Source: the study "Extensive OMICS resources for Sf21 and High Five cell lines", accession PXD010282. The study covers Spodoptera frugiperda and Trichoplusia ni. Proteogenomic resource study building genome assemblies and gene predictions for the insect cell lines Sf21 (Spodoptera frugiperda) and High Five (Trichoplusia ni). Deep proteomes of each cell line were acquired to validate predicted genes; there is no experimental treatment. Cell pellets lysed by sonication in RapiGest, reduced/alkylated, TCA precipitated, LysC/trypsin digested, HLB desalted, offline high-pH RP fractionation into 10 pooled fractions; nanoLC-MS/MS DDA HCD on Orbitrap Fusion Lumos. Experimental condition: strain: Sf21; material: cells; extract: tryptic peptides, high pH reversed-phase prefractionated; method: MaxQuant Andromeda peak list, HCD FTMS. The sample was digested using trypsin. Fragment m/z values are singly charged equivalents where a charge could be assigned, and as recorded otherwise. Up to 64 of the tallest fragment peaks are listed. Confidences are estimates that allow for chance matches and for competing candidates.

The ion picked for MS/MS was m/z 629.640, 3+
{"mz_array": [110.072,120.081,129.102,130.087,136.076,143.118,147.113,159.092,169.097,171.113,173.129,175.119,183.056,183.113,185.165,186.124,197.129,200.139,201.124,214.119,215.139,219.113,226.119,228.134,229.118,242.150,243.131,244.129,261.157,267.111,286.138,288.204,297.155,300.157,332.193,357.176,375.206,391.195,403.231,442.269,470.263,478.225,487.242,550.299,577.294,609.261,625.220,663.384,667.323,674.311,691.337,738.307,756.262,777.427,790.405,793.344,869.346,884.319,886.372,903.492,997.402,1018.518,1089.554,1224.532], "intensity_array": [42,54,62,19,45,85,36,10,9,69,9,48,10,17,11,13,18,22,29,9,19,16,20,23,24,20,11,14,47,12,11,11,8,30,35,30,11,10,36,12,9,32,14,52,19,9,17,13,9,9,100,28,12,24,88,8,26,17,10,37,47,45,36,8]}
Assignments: 110.072 immonium H; 120.081 immonium F; 129.102 y1-H2O; 130.087 y1-NH3; 147.113 y1; 201.124 a2; 229.118 b2; 244.129 y2-NH3; 261.157 y2; 332.193 y3; 375.206 internal NIF; 403.231 y4; 550.299 y5; 609.261 b5; 663.384 y6; 738.307 b6; 777.427 y7; 869.346 b7; 997.402 b8; 1224.532 b10
Proposed peptide: IDDQHEMQINIFAANK
Chance of being right: 0.99
Runners-up: nothing close
Elemental formula: C81H127N23O27S
Theoretical neutral mass: 1885.8992 Da
Matched intensity: 37%
Backbone bonds with an ion: 12 of 15
From protein: Mediator of DNA damage checkpoint protein 1 (LOC118267629, A0A9R0DN02)
Protein's organism: Spodoptera frugiperda